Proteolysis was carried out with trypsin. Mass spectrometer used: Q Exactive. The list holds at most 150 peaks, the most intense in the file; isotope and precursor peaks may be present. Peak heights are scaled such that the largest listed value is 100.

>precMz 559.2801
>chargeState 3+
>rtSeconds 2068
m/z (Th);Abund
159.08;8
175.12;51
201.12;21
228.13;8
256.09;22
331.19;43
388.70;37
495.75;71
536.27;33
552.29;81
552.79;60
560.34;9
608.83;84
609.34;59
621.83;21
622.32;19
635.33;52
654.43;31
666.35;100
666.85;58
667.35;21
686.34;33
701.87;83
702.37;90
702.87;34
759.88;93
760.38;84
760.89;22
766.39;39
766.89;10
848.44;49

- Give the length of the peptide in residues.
  Residue count: 16.

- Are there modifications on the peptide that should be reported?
  No, none to report.

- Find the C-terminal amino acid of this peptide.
  Arginine, R.

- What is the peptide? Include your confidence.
    GSEADIIVDDSGVSRR [99%]

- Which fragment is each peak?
  175.12 y1+, 256.09 b3-H2O+, 331.19 y6++, 388.70 y7++, 495.75 y9++, 552.29 y10++, 552.79 y10++ iso1, 608.83 y11++, 609.34 y11++ iso1, 666.35 y12++, 666.85 y12++ iso1, 667.35 y12++ iso2, 701.87 y13++, 702.37 y13++ iso1, 702.87 y13++ iso2, 766.39 y14++, 766.89 y14++ iso1